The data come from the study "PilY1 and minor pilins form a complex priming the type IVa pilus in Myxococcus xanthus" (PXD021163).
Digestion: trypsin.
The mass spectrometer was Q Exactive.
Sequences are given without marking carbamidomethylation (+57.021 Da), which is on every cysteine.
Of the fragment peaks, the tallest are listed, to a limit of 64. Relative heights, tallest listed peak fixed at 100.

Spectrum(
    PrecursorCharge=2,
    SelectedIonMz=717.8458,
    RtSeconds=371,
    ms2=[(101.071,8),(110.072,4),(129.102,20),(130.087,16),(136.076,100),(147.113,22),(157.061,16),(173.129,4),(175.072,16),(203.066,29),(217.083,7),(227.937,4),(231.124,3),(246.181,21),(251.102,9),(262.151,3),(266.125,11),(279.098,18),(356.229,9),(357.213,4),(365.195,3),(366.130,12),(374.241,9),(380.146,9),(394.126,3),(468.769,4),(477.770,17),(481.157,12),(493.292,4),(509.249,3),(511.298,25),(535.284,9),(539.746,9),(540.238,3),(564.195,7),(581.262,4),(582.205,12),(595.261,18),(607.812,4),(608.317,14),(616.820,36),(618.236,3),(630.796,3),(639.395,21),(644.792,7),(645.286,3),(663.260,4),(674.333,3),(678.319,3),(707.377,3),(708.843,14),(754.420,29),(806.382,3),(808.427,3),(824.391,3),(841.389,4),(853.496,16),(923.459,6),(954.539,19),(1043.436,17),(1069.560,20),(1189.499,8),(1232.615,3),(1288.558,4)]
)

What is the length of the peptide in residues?
The peptide is 12 residues long.

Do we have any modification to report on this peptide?
None.

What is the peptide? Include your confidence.
SDYDTVDKHQVK (prob. 0.99)

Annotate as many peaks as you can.
101.071 (imm(Q)) | 110.072 (imm(H)) | 129.102 (y1-H2O) | 130.087 (y1-NH3) | 136.076 (imm(Y)) | 147.113 (y1) | 175.072 (a2) | 203.066 (b2) | 217.083 (internal DT) | 246.181 (y2) | 251.102 (internal DY-CO) | 266.125 (internal HQ) | 279.098 (internal DY) | 356.229 (y3-H2O) | 357.213 (y3-NH3) | 365.195 (internal HQV) | 366.130 (b3) | 374.241 (y3) | 380.146 (internal YDT) | 394.126 (internal DYD) | 468.769 (y8-H2O²⁺) | 477.770 (y8²⁺) | 481.157 (b4) | 493.292 (y4-H2O) | 509.249 (internal DKHQ) | 511.298 (y4) | 535.284 (y9²⁺) | 564.195 (b5-H2O) | 582.205 (b5) | 595.261 (b10²⁺) | 607.812 (y10-H2O²⁺) | 616.820 (y10²⁺) | 639.395 (y5) | 644.792 (b11²⁺) | 663.260 (b6-H2O) | 674.333 (y11²⁺) | 708.843 (p-H2O²⁺) | 754.420 (y6) | 853.496 (y7) | 954.539 (y8) | 1043.436 (b9-H2O) | 1069.560 (y9) | 1189.499 (b10) | 1232.615 (y10)

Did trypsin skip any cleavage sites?
1; cleavage was missed after K8.

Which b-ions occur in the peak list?
b2, b3, b4, b5, b10 and b11.

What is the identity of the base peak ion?
That peak, m/z 136.076, is imm(Y): the immonium ion of tyrosine.